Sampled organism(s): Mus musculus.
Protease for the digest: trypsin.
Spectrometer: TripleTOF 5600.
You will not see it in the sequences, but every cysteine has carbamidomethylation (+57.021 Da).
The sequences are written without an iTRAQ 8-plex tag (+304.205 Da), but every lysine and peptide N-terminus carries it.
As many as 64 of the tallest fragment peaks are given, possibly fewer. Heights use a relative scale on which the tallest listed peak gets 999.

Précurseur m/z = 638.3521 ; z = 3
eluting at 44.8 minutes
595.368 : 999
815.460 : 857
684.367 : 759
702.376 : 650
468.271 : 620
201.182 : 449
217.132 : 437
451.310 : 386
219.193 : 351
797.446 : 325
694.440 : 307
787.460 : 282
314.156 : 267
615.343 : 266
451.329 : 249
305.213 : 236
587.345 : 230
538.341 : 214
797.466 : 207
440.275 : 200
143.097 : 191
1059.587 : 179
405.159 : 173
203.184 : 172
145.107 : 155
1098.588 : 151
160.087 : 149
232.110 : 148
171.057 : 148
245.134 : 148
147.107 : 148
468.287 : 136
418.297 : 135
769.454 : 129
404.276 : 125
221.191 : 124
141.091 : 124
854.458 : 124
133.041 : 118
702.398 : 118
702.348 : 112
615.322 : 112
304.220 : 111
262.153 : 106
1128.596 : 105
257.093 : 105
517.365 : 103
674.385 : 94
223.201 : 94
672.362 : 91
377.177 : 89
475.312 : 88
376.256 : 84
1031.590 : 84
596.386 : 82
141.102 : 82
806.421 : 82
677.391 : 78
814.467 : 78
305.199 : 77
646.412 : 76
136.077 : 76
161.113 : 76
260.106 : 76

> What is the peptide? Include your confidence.
YFSLPFCVGSK
Confidence: 0.99

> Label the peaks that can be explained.
immonium C(cam) (133.041) | immonium Y (136.077) | int(CV-28) (232.110) | int(CV) (260.106) | cleaved tag (305.213) | int(PFC) (405.159) | a1 (440.275) | y1 (451.310) | b1 (468.271) | y2 (538.341) | a2 (587.345) | y3 (595.368) | b2 (615.343) | a3 (674.385) | b3-18 (684.367) | y4 (694.440) | b3 (702.376) | a4 (787.460) | b4-18 (797.446) | b4 (815.460) | y5 (854.458) | a6 (1031.590) | b6 (1059.587) | y7 (1098.588)

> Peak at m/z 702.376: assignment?
The peak at m/z 702.376 comes from b3, that is, the first 3 residues (YFS), charge 1+.

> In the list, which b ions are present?
b1, b2, b3, b4 and b6.

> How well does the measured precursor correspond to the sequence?
Error in ppm: -1.7 (calculated m/z 638.3532).